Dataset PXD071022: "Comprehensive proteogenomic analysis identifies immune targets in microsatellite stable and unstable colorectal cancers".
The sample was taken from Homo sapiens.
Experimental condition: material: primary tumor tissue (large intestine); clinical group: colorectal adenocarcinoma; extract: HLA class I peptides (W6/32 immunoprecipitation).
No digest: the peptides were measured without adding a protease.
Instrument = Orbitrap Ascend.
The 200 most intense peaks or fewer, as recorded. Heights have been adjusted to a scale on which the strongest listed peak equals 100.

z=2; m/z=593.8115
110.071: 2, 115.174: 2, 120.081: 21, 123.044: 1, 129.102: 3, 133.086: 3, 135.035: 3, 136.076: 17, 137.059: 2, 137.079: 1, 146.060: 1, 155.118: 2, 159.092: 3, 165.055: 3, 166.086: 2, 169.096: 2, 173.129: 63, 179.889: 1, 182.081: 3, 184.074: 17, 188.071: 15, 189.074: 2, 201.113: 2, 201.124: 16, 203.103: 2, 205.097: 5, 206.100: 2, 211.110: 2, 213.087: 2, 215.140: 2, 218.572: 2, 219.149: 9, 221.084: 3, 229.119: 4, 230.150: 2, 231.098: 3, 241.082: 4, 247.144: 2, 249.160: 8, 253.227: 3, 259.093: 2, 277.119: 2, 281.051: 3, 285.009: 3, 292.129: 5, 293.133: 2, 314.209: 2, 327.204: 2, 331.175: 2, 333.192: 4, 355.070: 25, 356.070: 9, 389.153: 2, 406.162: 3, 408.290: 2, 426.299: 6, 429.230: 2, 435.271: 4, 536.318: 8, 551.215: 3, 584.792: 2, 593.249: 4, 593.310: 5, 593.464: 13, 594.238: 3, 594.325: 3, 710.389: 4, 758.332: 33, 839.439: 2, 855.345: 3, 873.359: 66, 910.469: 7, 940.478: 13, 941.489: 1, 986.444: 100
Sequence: FVTEYLTKW 90%
Mods: none; Calculated mass: 1185.6070 Da; Cleavages seen: 5 of 8; Species: Homo sapiens; Neutral mass: 1185.608 Da
Explained peaks: 205.10: y1+; 333.19: y2+; 710.39: y5+; 839.44: y6+; 940.48: y7+; 247.14: b2+; 219.15: a2+; 120.08: Imm-F; 136.08: Imm-Y; 159.09: Imm-W; 137.08: Imm-Y M+1; 941.49: y7+ M+1